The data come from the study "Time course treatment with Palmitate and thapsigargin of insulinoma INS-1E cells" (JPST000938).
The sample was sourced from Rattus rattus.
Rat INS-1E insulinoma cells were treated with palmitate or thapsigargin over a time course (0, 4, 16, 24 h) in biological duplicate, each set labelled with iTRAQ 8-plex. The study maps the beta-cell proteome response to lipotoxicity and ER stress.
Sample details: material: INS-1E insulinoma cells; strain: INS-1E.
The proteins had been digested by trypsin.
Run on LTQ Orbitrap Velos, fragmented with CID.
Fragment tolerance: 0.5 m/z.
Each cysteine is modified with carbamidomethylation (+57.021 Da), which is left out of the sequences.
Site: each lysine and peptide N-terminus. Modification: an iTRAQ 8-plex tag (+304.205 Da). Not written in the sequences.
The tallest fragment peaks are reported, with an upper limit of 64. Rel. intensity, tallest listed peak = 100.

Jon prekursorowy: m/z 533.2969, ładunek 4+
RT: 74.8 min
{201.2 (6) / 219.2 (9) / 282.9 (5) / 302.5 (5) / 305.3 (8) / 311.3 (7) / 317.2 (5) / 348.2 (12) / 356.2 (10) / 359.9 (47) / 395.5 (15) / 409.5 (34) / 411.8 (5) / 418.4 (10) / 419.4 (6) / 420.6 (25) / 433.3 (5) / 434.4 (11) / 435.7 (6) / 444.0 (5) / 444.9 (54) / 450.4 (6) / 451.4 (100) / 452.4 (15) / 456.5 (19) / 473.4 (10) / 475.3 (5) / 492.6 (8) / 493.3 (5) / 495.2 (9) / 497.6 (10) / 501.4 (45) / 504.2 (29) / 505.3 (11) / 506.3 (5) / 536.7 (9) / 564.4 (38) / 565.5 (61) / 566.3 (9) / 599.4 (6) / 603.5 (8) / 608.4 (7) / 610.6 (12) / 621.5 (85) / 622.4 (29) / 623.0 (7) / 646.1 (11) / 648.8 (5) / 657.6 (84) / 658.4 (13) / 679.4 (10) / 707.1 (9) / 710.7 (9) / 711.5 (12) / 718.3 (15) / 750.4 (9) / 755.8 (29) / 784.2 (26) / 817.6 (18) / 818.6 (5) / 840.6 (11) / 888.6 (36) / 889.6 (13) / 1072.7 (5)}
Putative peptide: SNDPVALAFAEM[Oxidation]LK (98%)
Elemental formula: C81[13C]14H156N22[15N]2O28S
Backbone bonds with an ion: 11 of 13
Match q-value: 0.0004
Precursor neutral mass: 2129.158 Da
Labelled peaks: 282.9 y2²⁺; 359.9 b4²⁺; 409.5 b5²⁺; 433.3 y1-H2O; 434.4 y1-NH3; 444.9 b6²⁺; 451.4 y1; 452.4 y1 isotope; 456.5 y5²⁺; 492.6 b7-H2O²⁺; 501.4 b7²⁺; 564.4 y2; 565.5 y7²⁺; 603.5 b3-H2O; 610.6 b9²⁺; 621.5 b3; 622.4 b3 isotope; 646.1 b10²⁺; 657.6 y9²⁺; 707.1 y10²⁺; 710.7 b11²⁺; 711.5 y3; 718.3 b4; 755.8 y11²⁺; 784.2 b12²⁺; 817.6 b5; 818.6 b5 isotope; 840.6 y4 or b13²⁺; 888.6 b6; 889.6 b6 isotope; 1072.7 b8